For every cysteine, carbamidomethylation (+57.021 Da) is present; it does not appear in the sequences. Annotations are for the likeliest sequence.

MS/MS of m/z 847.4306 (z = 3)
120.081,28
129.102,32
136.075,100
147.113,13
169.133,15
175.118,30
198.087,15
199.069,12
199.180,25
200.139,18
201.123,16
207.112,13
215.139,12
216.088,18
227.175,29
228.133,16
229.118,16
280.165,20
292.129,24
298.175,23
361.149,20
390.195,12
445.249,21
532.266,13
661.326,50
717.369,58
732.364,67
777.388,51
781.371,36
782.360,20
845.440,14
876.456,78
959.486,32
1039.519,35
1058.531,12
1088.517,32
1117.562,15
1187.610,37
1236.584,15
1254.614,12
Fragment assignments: [(175.12, "y1 +R"), (445.25, "y4 +QAA"), (661.33, "y6 +SE"), (732.36, "y7 +A"), (845.44, "y8 +L"), (959.49, "y9 +N"), (1088.52, "y10 +E"), (1187.61, "y11 +V"), (777.39, "b6"), (876.46, "b7 +V"), (1039.52, "b8 +Y"), (1254.61, "b10 +QS"), (1236.58, "b10-H2O"), (200.14, "int QV-CO"), (201.12, "int VE-CO"), (228.13, "int QV"), (229.12, "int VE"), (292.13, "int YQ"), (136.08, "imm Y")]
Top hit: RYIESQVYQSVVENLASEQAAR, probability 99%
Theoretical neutral mass: 2539.2667 Da
Precursor error: +1.3 ppm
Bonds covered: 12 of 21
Source protein: ATP synthase gamma chain (atpG, B4F0E6)
Location: 222-243

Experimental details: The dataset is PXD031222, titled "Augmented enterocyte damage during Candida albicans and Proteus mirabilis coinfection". The study covers Candida albicans and Proteus mirabilis HI4320. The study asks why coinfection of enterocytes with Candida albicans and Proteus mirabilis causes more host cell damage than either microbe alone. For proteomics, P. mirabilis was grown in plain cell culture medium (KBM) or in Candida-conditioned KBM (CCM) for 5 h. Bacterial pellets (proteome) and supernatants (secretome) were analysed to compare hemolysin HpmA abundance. The sample: strain: HI4320; medium: KBM cell culture medium; treatment: none (unconditioned medium); time: 5 h. Enzymatic digestion was performed using trypsin. MS instrument: Q Exactive HF.